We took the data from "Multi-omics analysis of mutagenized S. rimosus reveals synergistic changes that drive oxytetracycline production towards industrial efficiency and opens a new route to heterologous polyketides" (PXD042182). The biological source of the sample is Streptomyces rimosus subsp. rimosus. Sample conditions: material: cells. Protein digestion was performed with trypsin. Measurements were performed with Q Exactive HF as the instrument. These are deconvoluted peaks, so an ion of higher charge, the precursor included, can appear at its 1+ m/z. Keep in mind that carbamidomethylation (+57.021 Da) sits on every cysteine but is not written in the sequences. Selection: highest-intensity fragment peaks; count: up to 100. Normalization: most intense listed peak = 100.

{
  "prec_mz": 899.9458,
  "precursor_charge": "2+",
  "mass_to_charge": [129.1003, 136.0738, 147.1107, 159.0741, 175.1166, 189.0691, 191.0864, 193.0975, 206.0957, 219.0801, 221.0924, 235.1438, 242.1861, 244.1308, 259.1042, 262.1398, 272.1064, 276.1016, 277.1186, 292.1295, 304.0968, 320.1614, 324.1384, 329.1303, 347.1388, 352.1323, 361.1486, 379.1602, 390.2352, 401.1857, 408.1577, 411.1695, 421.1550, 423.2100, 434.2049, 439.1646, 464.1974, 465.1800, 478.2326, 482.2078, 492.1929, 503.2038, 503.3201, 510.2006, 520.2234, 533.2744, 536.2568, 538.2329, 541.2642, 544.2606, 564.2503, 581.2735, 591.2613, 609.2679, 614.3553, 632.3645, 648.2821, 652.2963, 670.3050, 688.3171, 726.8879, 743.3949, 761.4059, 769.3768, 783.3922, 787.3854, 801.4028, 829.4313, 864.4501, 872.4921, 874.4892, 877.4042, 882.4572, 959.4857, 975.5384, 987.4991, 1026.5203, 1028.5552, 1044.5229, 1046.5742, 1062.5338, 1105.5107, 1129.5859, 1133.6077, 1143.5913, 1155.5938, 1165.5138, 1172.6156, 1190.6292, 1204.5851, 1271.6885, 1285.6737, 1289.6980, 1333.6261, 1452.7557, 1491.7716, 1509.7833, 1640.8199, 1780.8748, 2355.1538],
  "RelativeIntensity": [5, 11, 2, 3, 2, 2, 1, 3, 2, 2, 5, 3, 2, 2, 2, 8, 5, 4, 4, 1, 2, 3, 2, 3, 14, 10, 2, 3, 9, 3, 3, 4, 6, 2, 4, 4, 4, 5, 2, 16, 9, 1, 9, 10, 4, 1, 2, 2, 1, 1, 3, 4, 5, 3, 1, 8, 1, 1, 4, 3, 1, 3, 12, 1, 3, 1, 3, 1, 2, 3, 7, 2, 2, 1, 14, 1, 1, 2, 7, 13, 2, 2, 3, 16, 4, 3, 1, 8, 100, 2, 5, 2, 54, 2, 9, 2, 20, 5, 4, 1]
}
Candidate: ASMGYVGSATIEELKDK (99%)
Precursor error: -2.7 ppm; Backbone bonds with an ion: 15 of 16; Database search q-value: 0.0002; Protein: Inosine-5'-monophosphate dehydrogenase (guaB2, A0ABY3Z4R1); Location: 453-469; Protein's organism: Streptomyces rimosus; Observed mass: 1797.877 Da; Order not fixed by the main ion series: A1-S2
Ion assignments: {"147.1107": "y1 +K", "262.1398": "y2 +D", "390.2352": "y3 +K", "503.3201": "y4 +L", "632.3645": "y5 +E", "761.4059": "y6 +E", "874.4892": "y7 +I", "975.5384": "y8 +T", "1046.5742": "y9 +A", "1133.6077": "y10 +S", "1190.6292": "y11 +G", "1289.6980": "y12 +V", "1452.7557": "y13 +Y", "726.8879": "y13++", "1509.7833": "y14 +G", "1640.8199": "y15 +M", "159.0741": "b2 +AS", "347.1388": "b4 +MG", "510.2006": "b5 +Y", "609.2679": "b6 +V", "769.3768": "b15++", "244.1308": "y2-H2O", "614.3553": "y5-H2O", "743.3949": "y6-H2O", "1028.5552": "y9-H2O", "1172.6156": "y11-H2O", "1271.6885": "y12-H2O", "1491.7716": "y14-H2O", "272.1064": "b3-H2O", "329.1303": "b4-H2O", "492.1929": "b5-H2O", "591.2613": "b6-H2O", "648.2821": "b7-H2O", "482.2078": "a5", "581.2735": "a6", "189.0691": "internal MG", "191.0864": "internal SM-CO", "193.0975": "internal GY-CO", "219.0801": "internal SM", "221.0924": "internal GY", "242.1861": "internal LK", "276.1016": "internal SMG", "320.1614": "internal GYV", "352.1323": "internal MGY", "439.1646": "internal SMGY", "136.0738": "immonium Y"}